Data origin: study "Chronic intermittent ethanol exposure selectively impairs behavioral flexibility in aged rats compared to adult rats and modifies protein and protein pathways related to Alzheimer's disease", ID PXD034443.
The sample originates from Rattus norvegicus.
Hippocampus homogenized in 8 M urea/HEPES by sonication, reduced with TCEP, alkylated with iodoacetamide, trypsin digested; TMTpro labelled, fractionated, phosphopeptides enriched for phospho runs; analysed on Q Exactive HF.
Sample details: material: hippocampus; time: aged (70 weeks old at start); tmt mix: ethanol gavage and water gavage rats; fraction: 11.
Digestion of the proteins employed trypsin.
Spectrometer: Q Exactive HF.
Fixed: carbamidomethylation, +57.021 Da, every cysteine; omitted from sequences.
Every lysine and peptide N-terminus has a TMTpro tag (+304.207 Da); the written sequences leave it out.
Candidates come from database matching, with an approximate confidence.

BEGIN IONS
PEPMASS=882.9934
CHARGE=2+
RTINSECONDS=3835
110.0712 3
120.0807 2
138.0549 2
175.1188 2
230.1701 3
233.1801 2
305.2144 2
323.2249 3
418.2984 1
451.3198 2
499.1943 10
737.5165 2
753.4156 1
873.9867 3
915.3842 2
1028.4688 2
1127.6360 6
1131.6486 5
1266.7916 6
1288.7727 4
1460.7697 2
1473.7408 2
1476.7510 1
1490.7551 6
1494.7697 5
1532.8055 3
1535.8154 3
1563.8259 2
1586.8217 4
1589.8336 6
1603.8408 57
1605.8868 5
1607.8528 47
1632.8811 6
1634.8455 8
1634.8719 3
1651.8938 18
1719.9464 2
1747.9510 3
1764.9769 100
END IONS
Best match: KITISDCGQL plus a sodium ion in place of a proton (+21.982 Da), site not determined
Confidence: 0.40
Observed mass: 1763.972 Da
Peak annotations: 915.3842 [y8]; 1028.4688 [y9]; 737.5165 [b1]; 1288.7727 [b6]; 753.4156 [b8²⁺]; 873.9867 [p-H2O²⁺]; 1764.9769 [p]; 305.2144 [intact tag]